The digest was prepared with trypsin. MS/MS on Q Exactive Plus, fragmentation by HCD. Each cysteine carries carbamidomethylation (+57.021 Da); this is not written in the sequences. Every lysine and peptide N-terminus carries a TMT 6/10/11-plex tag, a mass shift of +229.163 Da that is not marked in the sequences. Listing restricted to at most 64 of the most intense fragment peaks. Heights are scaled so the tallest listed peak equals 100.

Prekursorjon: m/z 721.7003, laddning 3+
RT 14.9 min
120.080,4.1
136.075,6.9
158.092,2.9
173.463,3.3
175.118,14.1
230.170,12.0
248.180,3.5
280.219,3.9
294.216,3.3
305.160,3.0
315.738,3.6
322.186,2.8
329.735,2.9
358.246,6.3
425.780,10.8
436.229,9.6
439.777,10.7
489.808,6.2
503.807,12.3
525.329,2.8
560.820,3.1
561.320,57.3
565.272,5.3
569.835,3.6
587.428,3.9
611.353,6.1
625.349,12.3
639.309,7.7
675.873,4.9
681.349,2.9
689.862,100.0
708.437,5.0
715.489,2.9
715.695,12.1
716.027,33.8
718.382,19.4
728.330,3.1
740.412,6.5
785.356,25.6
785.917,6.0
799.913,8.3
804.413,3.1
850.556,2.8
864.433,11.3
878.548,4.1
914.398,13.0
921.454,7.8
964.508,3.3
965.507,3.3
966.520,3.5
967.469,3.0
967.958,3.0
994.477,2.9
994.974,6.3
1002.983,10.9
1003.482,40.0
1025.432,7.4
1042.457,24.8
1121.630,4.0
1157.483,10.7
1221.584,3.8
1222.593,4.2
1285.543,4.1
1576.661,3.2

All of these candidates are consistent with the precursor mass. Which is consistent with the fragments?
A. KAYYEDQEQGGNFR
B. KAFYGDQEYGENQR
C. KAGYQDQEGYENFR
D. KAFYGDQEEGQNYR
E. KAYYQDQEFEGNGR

KAGYQDQEGYENFR (C).

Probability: 0.99
Peak annotations: immonium F = 120.080; immonium Y = 136.075; y1-NH3 = 158.092; y1 = 175.118; cleaved tag = 230.170; b1^2+ = 294.216; y2-NH3 = 305.160; y2 = 322.186; b2^2+ = 329.735; b3^2+ = 358.246; y3 = 436.229; b4^2+ = 439.777; b5^2+ = 503.807; b6^2+ = 561.320; y4 = 565.272; b1 = 587.428; b7^2+ = 625.349; b3 = 715.489; p-H2O^3+ = 715.695; p-NH3^3+ = 716.027; b9^2+ = 718.382; y5 = 728.330; y6 = 785.356; b10^2+ = 799.913; a4 = 850.556; b11^2+ = 864.433; b4 = 878.548; y7 = 914.398; b12^2+ = 921.454; y8-NH3 = 1025.432; y8 = 1042.457; b6 = 1121.630; y9 = 1157.483; y10 = 1285.543; y13 = 1576.661